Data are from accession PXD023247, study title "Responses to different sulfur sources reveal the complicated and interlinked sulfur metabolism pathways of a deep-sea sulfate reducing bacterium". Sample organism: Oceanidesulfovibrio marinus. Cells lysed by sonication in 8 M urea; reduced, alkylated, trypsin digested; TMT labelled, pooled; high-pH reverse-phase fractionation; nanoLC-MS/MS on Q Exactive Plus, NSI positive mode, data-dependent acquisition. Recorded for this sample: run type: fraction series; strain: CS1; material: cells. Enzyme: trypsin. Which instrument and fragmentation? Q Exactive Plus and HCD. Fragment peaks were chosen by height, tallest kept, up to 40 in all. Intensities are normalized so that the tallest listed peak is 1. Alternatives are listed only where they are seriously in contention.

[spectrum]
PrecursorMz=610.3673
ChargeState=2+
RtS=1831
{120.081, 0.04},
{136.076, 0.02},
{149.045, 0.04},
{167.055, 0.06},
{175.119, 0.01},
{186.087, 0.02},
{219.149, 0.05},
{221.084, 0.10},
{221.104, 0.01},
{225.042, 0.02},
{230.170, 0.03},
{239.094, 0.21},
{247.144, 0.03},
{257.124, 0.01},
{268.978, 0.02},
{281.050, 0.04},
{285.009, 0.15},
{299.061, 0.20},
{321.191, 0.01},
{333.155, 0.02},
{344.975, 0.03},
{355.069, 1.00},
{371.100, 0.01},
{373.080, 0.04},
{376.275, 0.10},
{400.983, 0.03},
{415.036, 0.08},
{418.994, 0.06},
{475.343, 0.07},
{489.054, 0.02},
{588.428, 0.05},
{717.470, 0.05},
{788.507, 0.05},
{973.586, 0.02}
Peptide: VFGQAELVK[+229.1629], near certain, 99%
Modified residues: a TMT 6/10/11-plex tag on K9
Molecular formula: C54[13C]4H95N12[15N]O15
Theoretical neutral mass: 1218.7175 Da
Matched intensity: 18%
Bond coverage: 6 of 8
Taxon: Oceanidesulfovibrio marinus
Precursor neutral mass: 1218.720 Da
Residues the ladder does not order: V1-F2, G3-Q4
Fragment matches: imm F (120.081), a(2) (219.149), intact tag (230.170), b(2) (247.144), y(1) (376.275), y(2) (475.343), y(3) (588.428), y(4) (717.470), y(5) (788.507), y(7) (973.586)